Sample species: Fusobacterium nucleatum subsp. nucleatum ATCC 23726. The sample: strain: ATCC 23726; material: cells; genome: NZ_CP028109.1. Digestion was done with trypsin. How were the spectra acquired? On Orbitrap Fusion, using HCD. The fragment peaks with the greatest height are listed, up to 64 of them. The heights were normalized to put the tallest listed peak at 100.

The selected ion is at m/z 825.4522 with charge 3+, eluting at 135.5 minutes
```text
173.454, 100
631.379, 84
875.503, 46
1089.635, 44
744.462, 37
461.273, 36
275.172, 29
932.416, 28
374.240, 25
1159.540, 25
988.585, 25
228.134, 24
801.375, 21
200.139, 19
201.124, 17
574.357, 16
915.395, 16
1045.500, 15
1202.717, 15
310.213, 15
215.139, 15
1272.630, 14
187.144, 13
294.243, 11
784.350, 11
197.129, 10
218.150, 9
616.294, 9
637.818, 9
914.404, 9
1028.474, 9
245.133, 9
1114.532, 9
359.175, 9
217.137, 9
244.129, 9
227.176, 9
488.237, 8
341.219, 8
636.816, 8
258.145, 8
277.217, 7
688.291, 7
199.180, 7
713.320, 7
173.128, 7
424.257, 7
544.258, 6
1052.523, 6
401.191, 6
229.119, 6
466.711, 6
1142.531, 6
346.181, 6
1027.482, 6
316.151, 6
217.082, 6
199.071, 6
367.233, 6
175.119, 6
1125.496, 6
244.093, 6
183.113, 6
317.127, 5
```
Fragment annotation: 218.15 is y2 +AK; 275.17 is y3 +G; 374.24 is y4 +V; 461.27 is y5 +S; 574.36 is y6 +L; 631.38 is y7 +G; 744.46 is y8 +L; 875.50 is y9 +M; 988.59 is y10 +I; 1089.64 is y11 +T; 1202.72 is y12 +I; 201.12 is b2 +LS; 316.15 is b3 +D; 488.24 is b5 +TA; 616.29 is b6 +Q; 801.38 is b8 +NA; 932.42 is b9 +M; 1045.50 is b10 +I; 1159.54 is b11 +N; 1272.63 is b12 +I; 200.14 is y2-H2O; 258.15 is y3-NH3; 183.11 is b2-H2O; 784.35 is b8-NH3; 914.40 is b9-H2O; 915.40 is b9-NH3; 1027.48 is b10-H2O; 1028.47 is b10-NH3; 173.13 is a2; 187.14 is internal IT-CO; 197.13 is internal IT-H2O; 199.07 is internal DT-H2O; 199.18 is internal II-CO; 215.14 is internal IT; 217.08 is internal DT; 217.14 is internal MI-CO; 227.18 is internal II; 228.13 is internal IN; 244.13 is internal SVG; 245.13 is internal MI; 317.13 is internal NAM; 341.22 is internal INI; 346.18 is internal TIM; 359.18 is internal MIN
Sequence: LSDTAQNAMINIITIMLGLSVGAK (0.99)
PTMs: none
Elemental formula: C107H188N28O34S2
Monoisotopic mass: 2473.3284 Da
Protein: Glutaconyl-CoA decarboxylase subunit beta (gcdB, D5RC26)
Protein positions: 246-269
Neutral mass: 2473.335 Da